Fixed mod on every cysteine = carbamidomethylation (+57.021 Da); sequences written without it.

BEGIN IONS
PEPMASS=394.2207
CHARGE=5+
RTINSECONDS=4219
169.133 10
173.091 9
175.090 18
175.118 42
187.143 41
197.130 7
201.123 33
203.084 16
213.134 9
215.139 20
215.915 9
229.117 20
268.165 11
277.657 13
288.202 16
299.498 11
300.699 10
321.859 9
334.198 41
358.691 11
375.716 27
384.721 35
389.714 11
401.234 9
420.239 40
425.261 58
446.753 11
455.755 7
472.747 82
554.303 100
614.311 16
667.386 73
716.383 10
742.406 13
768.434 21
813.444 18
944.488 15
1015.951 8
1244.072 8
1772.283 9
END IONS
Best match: MAKGAKEIDIAATLEHLR
Confidence in the match: confident, 99%
PTMs: none
Molecular formula: C85H147N25O26S
Calculated monoisotopic mass: 1966.0670 Da
Mass error: +0.1 ppm
Share of listed intensity explained: 82%
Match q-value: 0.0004
Assignments: int AT 173.091 | a2 175.090 | y1 175.118 | int TL-CO 187.143 | int TL-H2O 197.130 | int ID-CO 201.123 | b2 203.084 | y3++ 213.134 | int TL 215.139 | int ID 229.117 | y4++ 277.657 | y2 288.202 | y5++ 334.198 | b7++ 358.691 | y6-H2O++ 375.716 | y6++ 384.721 | y7++ 420.239 | y3 425.261 | y8-H2O++ 446.753 | y8++ 455.755 | b9++ 472.747 | y4 554.303 | y5 667.386 | y6 768.434 | b9 944.488

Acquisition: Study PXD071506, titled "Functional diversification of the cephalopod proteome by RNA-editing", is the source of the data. The study covers Homo sapiens and Doryteuthis pealeii. Enzyme used for proteolysis: trypsin. Fragmentation by HCD; spectra measured on Orbitrap Exploris 480.